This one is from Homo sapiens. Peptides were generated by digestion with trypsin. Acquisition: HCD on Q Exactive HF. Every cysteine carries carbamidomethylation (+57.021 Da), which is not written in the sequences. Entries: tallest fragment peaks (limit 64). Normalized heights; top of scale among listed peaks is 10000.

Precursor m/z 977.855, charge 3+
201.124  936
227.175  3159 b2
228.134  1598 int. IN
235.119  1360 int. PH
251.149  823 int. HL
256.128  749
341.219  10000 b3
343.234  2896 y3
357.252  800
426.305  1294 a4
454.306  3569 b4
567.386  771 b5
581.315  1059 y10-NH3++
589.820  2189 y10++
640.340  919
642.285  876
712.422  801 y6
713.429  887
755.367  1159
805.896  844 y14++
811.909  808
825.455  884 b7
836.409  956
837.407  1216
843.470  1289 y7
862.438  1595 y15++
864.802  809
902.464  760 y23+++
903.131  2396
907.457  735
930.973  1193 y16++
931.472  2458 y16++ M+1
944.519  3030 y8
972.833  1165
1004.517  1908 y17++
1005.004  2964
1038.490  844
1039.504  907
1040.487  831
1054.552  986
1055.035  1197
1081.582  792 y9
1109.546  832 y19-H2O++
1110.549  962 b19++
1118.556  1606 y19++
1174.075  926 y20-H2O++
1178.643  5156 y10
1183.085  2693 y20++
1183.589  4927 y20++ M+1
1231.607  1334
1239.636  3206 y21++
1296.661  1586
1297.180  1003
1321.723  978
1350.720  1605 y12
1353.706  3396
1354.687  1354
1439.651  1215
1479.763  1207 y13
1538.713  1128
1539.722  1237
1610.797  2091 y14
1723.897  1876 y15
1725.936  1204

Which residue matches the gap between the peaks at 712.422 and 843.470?
Observed difference: 131.048. Matching residue: methionine (M). Residue mass: 131.040.

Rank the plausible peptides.
LINLLEEVFHLMETAPHTMIQQPVK
Conf.: very strong
Next best: none